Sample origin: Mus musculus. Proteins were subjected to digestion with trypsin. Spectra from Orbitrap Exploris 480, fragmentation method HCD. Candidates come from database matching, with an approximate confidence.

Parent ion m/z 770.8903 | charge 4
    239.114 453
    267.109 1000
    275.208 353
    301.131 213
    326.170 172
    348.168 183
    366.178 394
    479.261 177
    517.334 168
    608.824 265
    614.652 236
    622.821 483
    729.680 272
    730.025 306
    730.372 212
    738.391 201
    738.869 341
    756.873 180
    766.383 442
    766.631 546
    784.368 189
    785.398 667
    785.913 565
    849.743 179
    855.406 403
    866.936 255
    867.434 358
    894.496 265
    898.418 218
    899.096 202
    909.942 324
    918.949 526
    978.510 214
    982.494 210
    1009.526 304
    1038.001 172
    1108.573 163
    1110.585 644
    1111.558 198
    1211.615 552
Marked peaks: 275.21 is y2 +KK; 517.33 is y4 +EI; 894.50 is y7 +YVD; 1009.53 is y8 +D; 1211.62 is y10 +TT; 918.95 is y15^2; 1038.00 is y17^2 +TH; 267.11 is b2 +HE; 366.18 is b3 +V; 479.26 is b4 +L; 622.82 is b11^2; 785.40 is b14^2 +PID; 866.94 is b15^2 +Y; 729.68 is b19^3; 855.41 is b22^3 +YVD; 898.42 is b23^3 +E; 909.94 is y15-H2O^2; 348.17 is b3-H2O; 239.11 is a2; 766.38 is precursor-H2O^4; 766.63 is precursor-NH3^4; 301.13 is int. YH; 326.17 is int. PID; 867.43 is b15^2 M+1
Match: HEVLKENGVTHPIDYHTTDYVDEIKK, 99%
Chemical formula: C137H210N36O45 | Theoretical neutral mass: 3079.5251 Da | Precursor error: +2.3 ppm | Intensity explained: 67% | Cleavages seen: 13 of 25 | Protein match: Synaptic vesicle membrane protein VAT-1 homolog (Vat1, Q62465) | Position in protein: 239-264 | Species: Mus musculus